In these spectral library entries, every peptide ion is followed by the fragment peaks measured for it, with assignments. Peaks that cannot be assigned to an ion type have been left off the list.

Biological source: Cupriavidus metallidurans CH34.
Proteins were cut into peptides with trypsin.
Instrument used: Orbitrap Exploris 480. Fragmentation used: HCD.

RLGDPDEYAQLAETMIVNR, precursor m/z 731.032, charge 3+
175.119|100 = y1; 289.161|18 = y2; 388.231|25 = y3; 442.241|70 = b4; 473.716|18 = b8(2+); 501.315|30 = y4;
509.235|27 = b9(2+); 632.357|34 = y5; 654.322|24 = b6; 733.404|53 = y6; 783.362|93 = b7; 862.446|62 = y7;
933.482|98 = y8; 1017.463|39 = b9; 1046.566|38 = y9
Est. probability: 99%

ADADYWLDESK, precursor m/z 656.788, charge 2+
147.113|29 = y1; 159.076|59 = a2; 159.091|29 = imm W; 187.071|100 = b2; 230.114|76 = a3; 234.145|25 = y2;
258.106|21 = b3; 302.100|18 = internal-DAD; 345.177|17 = y3-H2O; 363.185|16 = y3; 373.135|13 = b4; 465.176|18 = internal-DYW;
478.216|48 = y4; 591.303|23 = y5; 777.374|53 = y6; 940.444|28 = y7; 1055.475|14 = y8
Est. probability: 99%